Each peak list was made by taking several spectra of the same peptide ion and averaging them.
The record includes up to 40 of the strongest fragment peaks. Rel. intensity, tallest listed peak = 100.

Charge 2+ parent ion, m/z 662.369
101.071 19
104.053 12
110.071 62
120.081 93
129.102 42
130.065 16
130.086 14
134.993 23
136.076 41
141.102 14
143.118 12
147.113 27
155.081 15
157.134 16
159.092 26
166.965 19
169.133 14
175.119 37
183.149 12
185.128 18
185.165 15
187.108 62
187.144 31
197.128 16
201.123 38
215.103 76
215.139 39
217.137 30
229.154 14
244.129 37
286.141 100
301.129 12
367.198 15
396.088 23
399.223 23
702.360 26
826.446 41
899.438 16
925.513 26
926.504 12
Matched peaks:
b3: 286.141
immonium F: 120.081
b2: 215.103
a2: 187.108
y1-18: 129.102
y8: 826.446
y1: 147.113
y9: 925.513
b4: 399.223
internal AL: 185.128
internal AL-28: 157.134
y2-17: 229.154
y1-17: 130.086
y9+i: 926.504
Ranking:
  DVALVGFGTFAVK (prob. 99%)
PTMs: none
Molecular formula: C63H98N14O17
Theoretical neutral mass: 1322.7234 Da
Explained intensity: 48%
Source protein: DNA-binding protein HU-beta (hupB, P0ACF4)

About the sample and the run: The sample is from Escherichia coli. Frag. method: HCD.